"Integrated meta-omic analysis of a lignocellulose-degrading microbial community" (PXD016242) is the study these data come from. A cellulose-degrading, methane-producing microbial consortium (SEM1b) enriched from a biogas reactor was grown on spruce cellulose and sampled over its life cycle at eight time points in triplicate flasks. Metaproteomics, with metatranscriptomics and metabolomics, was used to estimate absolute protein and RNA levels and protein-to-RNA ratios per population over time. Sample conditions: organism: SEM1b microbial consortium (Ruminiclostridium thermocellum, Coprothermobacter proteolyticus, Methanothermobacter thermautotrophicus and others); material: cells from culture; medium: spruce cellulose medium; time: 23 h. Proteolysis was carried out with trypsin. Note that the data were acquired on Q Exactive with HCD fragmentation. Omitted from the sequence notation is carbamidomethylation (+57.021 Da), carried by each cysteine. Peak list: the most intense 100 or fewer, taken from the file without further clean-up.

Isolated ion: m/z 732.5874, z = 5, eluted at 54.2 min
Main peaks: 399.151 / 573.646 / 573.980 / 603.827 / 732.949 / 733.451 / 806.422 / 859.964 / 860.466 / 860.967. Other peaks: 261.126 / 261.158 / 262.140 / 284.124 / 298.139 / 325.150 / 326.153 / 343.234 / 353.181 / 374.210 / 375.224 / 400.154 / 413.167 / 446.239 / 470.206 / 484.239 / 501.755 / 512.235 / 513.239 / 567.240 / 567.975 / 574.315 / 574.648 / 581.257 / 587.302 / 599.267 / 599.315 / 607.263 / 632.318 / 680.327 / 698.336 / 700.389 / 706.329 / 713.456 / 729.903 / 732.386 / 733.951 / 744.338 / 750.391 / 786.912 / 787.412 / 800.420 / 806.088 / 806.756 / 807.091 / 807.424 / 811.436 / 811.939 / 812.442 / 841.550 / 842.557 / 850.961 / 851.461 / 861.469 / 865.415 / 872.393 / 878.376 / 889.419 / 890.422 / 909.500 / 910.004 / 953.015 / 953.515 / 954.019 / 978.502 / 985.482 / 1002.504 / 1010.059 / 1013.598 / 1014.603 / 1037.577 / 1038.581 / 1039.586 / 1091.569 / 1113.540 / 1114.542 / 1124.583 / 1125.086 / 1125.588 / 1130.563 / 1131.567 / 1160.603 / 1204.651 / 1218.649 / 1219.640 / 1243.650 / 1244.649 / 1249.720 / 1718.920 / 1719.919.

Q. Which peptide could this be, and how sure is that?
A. LFANWEQLQLPADDLSVPGWEHVGDKPLKLDK (confidence 0.99)

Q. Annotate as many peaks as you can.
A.
y15++ isotope: 860.466
y15++: 859.964
y15++ 2nd isotope: 860.967
internal PADD: 399.151
y15+++ isotope: 573.980
y15+++: 573.646
y22+++ isotope: 806.422
y22+++ 2nd isotope: 806.756
internal PAD: 284.124
internal PADDL: 512.235
y22+++: 806.088
y15++ 3rd isotope: 861.469
b7: 889.419
y15+++ 2nd isotope: 574.315
y17++: 953.015
b9: 1130.563
y17++ isotope: 953.515
y9: 1013.598
y22+++ 3rd isotope: 807.091
y6: 713.456
internal PADDLS: 599.267
b7 isotope: 890.422
b2: 261.158
b9 isotope: 1131.567
b7-NH3: 872.393
y20++ isotope: 1125.086
y7: 841.550
b8: 1002.504
y14++ isotope: 811.939
y14++: 811.436
y15-H2O++ isotope: 851.461
y15+++ 3rd isotope: 574.648
internal PADD isotope: 400.154
y17++ 2nd isotope: 954.019
y15: 1718.920
internal PGWEHV: 706.329
y9 isotope: 1014.603
internal PGWEH: 607.263
y15-H2O++: 850.961
b9-NH3: 1113.540
b5: 632.318
y11: 1249.720
y20++: 1124.583
y16++ isotope: 910.004
internal PGWE: 470.206
y16++: 909.500
b8-NH3: 985.482
y15 isotope: 1719.919
y20++ 2nd isotope: 1125.588
y3: 375.224
b10: 1243.650
b6-NH3: 744.338
y7 isotope: 842.557
b10 isotope: 1244.649
y2: 262.140
b4: 446.239
internal PADDL isotope: 513.239
y14++ 2nd isotope: 812.442
b9-NH3 isotope: 1114.542

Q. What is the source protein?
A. Iron-sulfur cluster-binding protein (Cthe_1269, A3DEX2, Acetivibrio thermocellus), residues 363 to 394.

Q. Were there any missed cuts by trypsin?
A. 1 altogether: after K29.

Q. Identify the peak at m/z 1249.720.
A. The annotation at m/z 1249.720 is y11, which stands for the last 11 residues (HVGDKPLKLDK), charge 1+.

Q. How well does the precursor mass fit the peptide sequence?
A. +4.8 ppm, based on a calculated m/z of 732.5839.